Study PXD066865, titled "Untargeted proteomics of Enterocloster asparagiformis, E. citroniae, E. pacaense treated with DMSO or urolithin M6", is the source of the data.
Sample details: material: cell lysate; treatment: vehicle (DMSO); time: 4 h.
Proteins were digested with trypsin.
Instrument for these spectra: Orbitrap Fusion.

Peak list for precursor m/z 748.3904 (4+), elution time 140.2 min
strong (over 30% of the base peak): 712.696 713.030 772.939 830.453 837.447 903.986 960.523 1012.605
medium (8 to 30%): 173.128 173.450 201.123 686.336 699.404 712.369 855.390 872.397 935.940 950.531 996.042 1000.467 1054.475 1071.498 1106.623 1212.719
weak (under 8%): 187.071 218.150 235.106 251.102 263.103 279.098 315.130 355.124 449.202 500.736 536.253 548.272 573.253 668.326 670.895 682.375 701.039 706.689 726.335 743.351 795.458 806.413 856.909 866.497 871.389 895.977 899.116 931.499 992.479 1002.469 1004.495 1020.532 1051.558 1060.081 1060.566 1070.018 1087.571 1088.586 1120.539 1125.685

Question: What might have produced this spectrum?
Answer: {"SLEENLGEQAIFDFGQSLPVKEEVLAK": "confident, 99%"}

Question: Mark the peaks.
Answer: a2 at 173.128, internal GE at 187.071, b2 at 201.123, y2 at 218.150, internal FD-CO at 235.106, internal FD at 263.103, internal GEQ at 315.130, b5 at 573.253, b6-H2O at 668.326, y12²⁺ at 670.895, internal PVKEEV at 682.375, b6 at 686.336, y13²⁺ at 699.404, b7-NH3 at 726.335, b7 at 743.351, y14²⁺ at 772.939, y15²⁺ at 830.453, b8 at 872.397, y16²⁺ at 903.986, y17²⁺ at 960.523, y18²⁺ at 996.042, b9 at 1000.467, y9 at 1012.605, y19-NH3²⁺ at 1051.558, b10-NH3 at 1054.475, y19²⁺ at 1060.081, b10 at 1071.498, y10 at 1125.685, y11 at 1212.719

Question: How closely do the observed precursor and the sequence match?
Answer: The error is +1.4 ppm, given a calculated m/z of 748.3894.